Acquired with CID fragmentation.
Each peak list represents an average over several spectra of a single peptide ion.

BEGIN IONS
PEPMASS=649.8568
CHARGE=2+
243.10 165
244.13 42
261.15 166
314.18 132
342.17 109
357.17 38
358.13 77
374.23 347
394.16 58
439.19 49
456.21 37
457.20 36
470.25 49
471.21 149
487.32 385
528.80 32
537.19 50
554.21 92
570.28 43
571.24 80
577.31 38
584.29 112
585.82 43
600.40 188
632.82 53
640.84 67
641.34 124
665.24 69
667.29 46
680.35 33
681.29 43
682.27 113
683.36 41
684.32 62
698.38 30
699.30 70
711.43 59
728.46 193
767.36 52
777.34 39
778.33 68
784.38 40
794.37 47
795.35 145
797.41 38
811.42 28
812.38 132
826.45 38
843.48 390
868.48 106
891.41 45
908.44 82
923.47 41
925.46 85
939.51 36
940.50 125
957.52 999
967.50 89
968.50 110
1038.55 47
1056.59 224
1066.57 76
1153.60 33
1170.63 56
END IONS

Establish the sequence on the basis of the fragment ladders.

The uncharged mass of the precursor at m/z 649.8568 (2+) is 1297.699 Da.

y ladder from the C-terminus, baseline water + proton = 19.018:
y2 261.15: +242.13 = a gap that may be E + L/I, or K + N (this step gives no order)
y3 374.23: +113.08 = L/I
y4 487.32: +113.09 = L/I
y5 600.40: +113.08 = L/I
y6 728.46: +128.06 = Q
y7 843.48: +115.02 = D
y8 957.52: +114.04 = N
y9 1056.59: +99.07 = V
y10 1170.63: +114.04 = N
From the final y ion to the whole peptide (MH+): 128.08 = a gap that may be K, or Q, or A + G (this step gives no order)

b series, N-terminal residue first, counted from a proton (1.007):
b(n) 243.10: +242.09 = a gap that may be N + Q (this step gives no order)
b(n) 342.17: +99.07 = V
b(n) 456.21: +114.04 = N
b(n) 571.24: +115.03 = D
b(n) 699.30: +128.06 = Q
b(n) 812.38: +113.08 = L/I
b(n) 925.46: +113.08 = L/I
b(n) 1038.55: +113.09 = L/I
Interval from the last b ion to the full peptide (MH+ less H2O): 242.15 = a gap that may be E + L/I, or K + N (this step gives no order)

That gives (128.08 Da)NVNDQLLL(242.13 Da); these steps do not settle the rest. L is written for L/I.

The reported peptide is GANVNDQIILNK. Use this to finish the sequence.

128.08 Da is GA, whose residues add up to 128.059.
242.13 Da is NK, whose residues add up to 242.138.
Peptide mass: 1297.699 Da (calculated).

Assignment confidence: 0.99
Labelled peaks:
y2	261.15
y3	374.23
y4	487.32
y5	600.40
y6	728.46
y7	843.48
y8	957.52
y9	1056.59
y9^2+	528.80
y10	1170.63
y10^2+	585.82
b3	243.10
b4	342.17
b5	456.21
b6	571.24
b7	699.30
b8	812.38
b9	925.46
b10	1038.55
y2-NH3	244.13
y6-NH3	711.43
y7-NH3	826.45
y8-H2O	939.51
y8-NH3	940.50
y10-NH3	1153.60
y10-NH3^2+	577.31
b5-NH3	439.19
b6-NH3	554.21
b7-H2O	681.29
b7-NH3	682.27
b8-H2O	794.37
b8-NH3	795.35
b9-NH3	908.44
a4	314.18
a8	784.38
p-H2O^2+	640.84
p-NH3^2+	641.34
internal DQI	357.17
internal NDQ	358.13
internal VNDQ	457.20
internal DQII	470.25
internal NDQI	471.21